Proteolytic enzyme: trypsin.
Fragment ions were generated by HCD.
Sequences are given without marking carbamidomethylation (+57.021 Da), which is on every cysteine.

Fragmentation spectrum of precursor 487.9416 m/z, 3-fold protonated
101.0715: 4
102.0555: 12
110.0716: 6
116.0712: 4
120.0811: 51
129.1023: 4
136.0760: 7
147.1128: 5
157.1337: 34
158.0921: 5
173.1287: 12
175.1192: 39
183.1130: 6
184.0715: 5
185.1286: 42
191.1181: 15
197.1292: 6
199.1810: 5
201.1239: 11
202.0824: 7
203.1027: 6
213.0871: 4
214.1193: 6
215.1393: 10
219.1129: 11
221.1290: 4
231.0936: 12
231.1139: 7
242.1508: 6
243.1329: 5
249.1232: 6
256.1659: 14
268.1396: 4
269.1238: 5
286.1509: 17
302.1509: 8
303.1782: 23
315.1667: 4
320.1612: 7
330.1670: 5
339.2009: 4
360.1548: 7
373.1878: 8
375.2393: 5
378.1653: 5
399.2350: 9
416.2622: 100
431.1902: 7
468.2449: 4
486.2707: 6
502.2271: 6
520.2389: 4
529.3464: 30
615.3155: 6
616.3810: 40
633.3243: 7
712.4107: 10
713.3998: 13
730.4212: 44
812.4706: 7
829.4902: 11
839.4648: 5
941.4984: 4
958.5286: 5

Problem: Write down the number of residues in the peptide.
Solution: 13 residues long.

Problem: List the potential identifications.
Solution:
1. LAAFTEVNSILQR (firm, 99%)

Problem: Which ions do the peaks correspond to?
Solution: y3 at 416.26, immonium F at 120.08, y6 at 730.42, b2 at 185.13, y5 at 616.38, y1 at 175.12, a2 at 157.13, y4 at 529.35, y2 at 303.18, y2-NH3 at 286.15, int(AF-CO) at 191.12, b3 at 256.17, y6-NH3 at 713.40, immonium E at 102.06, int(SI-CO) at 173.13, int(AF) at 219.11, int(SI) at 201.12, y7 at 829.49, y6-H2O at 712.41, y3-NH3 at 399.24, int(AFT-H2O) at 302.15, int(AFT) at 320.16, b6 at 633.32, y7-NH3 at 812.47, int(FTE-H2O) at 360.15, int(FT-H2O) at 231.11, int(NS) at 202.08, b6-H2O at 615.32, int(LQ) at 242.15, int(FT) at 249.12, int(SI-H2O) at 183.11, b5-H2O at 486.27, int(VN) at 214.12, y8 at 958.53, y1-NH3 at 158.09, int(TEV) at 330.17, int(FTE) at 378.17, int(NS-H2O) at 184.07, int(NSI) at 315.17, immonium Q at 101.07, y8-NH3 at 941.50, int(FT-CO) at 221.13